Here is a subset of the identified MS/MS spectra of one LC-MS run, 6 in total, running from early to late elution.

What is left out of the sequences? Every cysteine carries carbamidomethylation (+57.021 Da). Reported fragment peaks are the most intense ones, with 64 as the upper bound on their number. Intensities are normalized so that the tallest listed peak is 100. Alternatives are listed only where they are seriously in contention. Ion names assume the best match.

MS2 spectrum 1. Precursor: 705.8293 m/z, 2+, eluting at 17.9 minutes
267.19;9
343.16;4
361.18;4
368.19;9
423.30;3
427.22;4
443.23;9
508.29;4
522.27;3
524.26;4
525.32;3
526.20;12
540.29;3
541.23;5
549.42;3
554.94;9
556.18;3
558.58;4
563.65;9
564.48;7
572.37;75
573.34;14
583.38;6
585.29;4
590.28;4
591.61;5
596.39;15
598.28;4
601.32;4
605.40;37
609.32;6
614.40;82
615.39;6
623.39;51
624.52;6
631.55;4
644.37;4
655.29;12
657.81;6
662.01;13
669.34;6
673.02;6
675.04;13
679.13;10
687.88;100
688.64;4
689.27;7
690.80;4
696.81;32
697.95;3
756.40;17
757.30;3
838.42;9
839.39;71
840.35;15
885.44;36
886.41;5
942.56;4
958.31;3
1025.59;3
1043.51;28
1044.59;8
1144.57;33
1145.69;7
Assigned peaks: y2 = 267.19; y3 = 368.19; b4 = 443.23; y5-H2O = 508.29; y5 = 526.20; b5 = 572.37; b5 13C = 573.34; b12 2+ = 623.39; y6 = 655.29; b6 = 669.34; parent-H2O 2+ = 696.81; b7 = 756.40; b7 13C = 757.30; y8 = 839.39; y8 13C = 840.35; b8 = 885.44; b8 13C = 886.41; b9 = 942.56; b10-H2O = 1025.59; b10 = 1043.51; b10 13C = 1044.59; b11 = 1144.57; b11 13C = 1145.69
Ranking:
1. ASRQEPSQ(+0.98)GTTTF, probability 95%

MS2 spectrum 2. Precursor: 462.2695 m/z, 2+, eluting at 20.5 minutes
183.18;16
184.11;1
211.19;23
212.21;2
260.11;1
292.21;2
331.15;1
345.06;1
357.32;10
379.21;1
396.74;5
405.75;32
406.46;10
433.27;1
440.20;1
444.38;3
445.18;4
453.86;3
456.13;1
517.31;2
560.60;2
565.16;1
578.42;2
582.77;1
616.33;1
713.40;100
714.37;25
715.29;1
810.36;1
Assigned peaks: a2 = 183.18; b2 = 211.19; y2 = 260.11; y6 2+ = 357.32; b4 = 379.21; y7 2+ = 405.75; y6 = 713.40; y6 13C = 714.37
Ranking:
1. LPPAREQL, probability 99%

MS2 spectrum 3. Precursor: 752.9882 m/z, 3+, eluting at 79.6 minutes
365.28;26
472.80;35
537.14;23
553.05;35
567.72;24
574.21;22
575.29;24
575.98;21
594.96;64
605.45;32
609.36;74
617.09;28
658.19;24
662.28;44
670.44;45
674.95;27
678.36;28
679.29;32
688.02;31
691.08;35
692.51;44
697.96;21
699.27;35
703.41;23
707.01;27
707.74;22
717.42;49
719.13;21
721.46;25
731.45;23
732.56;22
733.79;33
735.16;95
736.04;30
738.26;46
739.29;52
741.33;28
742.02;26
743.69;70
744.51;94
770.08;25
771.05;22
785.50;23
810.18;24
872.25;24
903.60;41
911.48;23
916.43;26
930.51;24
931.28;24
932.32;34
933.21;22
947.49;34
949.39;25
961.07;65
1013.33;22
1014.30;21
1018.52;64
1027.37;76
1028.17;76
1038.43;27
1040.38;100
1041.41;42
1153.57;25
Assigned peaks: y2 = 365.28; b9 2+ = 472.80; y4 = 537.14; b10 2+ = 553.05; a5 = 575.29; b11 2+ = 609.36; b12 2+ = 658.19; b18 2+ = 1027.37; y8 = 1040.38; y8 13C = 1041.41; y9 = 1153.57
Ranking:
1. CKEQGGQGVCLPNYEATCW, probability 85%

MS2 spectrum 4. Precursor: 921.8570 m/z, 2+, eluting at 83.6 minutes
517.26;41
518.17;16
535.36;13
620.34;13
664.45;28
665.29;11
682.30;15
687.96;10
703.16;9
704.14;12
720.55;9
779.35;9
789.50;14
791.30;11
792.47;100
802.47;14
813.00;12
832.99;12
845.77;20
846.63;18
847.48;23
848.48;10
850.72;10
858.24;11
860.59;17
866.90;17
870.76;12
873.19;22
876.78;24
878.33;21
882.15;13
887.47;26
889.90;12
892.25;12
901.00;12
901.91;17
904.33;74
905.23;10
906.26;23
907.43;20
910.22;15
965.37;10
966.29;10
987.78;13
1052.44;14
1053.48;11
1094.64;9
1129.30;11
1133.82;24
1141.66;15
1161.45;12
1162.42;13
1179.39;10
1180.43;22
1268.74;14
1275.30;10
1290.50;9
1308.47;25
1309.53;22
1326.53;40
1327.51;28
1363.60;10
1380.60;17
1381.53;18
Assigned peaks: y4 = 517.26; y4 13C = 518.17; y5 = 664.45; y5 13C = 665.29; y6 = 779.35; b8 = 791.30; b9 = 906.26; y9 = 1052.44; y9 13C = 1053.48; b12-H2O = 1161.45; b12 = 1179.39; b13-H2O = 1308.47; b13-H2O 13C = 1309.53; b13 = 1326.53; b13 13C = 1327.51; y12-NH3 = 1363.60; y12 = 1380.60; y12 13C = 1381.53
Ranking:
1. SGSCAPCADGTDFPQLC, probability 90%

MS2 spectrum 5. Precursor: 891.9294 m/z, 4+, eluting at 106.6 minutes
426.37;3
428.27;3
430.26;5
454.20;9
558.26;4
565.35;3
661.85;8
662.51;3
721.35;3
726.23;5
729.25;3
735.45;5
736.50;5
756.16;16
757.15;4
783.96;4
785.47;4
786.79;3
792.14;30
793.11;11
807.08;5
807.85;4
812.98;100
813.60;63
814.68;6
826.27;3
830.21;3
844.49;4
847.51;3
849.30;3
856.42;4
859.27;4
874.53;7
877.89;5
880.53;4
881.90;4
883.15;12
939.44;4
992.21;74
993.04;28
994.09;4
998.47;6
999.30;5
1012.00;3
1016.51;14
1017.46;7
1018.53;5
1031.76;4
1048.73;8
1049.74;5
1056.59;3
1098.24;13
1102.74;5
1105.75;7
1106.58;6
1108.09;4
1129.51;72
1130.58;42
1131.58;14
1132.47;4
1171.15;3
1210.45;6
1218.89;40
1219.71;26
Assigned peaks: y17 3+ = 661.85; b14 2+ = 792.14; y21 3+ = 812.98; y17 2+ = 992.21; b9 = 1016.51; b9 13C = 1017.46; y18 2+ = 1048.73; y29 3+ = 1098.24; y19 2+ = 1105.75; b10 = 1129.51; b10 13C = 1130.58; y21 2+ = 1218.89
Ranking:
1. CIAEVEKDAIPENLPPLTADFAEDKDVCKNY, probability 90%

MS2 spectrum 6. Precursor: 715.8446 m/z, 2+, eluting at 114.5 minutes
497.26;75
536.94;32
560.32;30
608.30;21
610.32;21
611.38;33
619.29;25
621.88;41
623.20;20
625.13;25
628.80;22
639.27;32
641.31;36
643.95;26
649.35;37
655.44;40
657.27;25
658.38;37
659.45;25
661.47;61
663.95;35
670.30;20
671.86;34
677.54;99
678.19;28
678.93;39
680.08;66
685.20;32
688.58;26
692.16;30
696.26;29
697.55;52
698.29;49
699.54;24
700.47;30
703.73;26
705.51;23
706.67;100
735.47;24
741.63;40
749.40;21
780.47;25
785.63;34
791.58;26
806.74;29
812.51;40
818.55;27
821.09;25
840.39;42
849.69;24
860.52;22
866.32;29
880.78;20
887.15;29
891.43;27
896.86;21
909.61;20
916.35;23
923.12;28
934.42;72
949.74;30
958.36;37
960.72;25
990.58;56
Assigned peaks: y5 = 497.26; y6 = 610.32; b6 = 619.29; parent-H2O 2+ = 706.67; y8 = 812.51; b9-H2O = 916.35; b9 = 934.42
Ranking:
1. TDAPSFSDIPNPIG, probability 90%

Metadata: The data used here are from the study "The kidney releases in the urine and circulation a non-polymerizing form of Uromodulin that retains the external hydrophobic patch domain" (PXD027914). The sample under study is from Homo sapiens. Conditions of this sample: method: Orbitrap Fusion Lumos, chymotrypsin digest, CID. Digestion was done with chymotrypsin. The fragments were produced by CID. Fragments were measured at unit resolution, so match them within 0.5 m/z.